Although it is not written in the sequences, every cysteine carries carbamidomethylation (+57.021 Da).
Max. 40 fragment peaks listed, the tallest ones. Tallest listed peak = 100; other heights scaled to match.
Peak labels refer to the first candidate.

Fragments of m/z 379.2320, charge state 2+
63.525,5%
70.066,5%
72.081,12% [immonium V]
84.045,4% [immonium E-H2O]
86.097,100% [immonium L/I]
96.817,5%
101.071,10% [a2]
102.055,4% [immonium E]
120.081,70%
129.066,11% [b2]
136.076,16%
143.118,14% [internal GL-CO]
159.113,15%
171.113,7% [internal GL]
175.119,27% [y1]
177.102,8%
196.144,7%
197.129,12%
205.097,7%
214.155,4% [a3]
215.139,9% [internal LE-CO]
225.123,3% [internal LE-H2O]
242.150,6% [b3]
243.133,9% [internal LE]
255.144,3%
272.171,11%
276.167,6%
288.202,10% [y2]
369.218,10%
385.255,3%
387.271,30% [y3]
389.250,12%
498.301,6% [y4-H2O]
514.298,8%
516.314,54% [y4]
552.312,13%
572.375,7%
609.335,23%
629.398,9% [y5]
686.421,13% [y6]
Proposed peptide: AGLEVLR (0.99)
PTMs: none
Chemical formula: C33H60N10O10
Calculated monoisotopic mass: 756.4494 Da
Error: +0.1 ppm
Explained intensity: 58%
Precursor neutral mass: 756.449 Da
Peptide ends: one end was not made by the enzyme
Order taken from the database: none

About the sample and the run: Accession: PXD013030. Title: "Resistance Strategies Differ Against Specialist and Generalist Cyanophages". Conditions of this sample: organism: Synechococcus; treatment: uninfected. Proteolysis: trypsin. The spectra come from Q Exactive, and fragmentation was by HCD.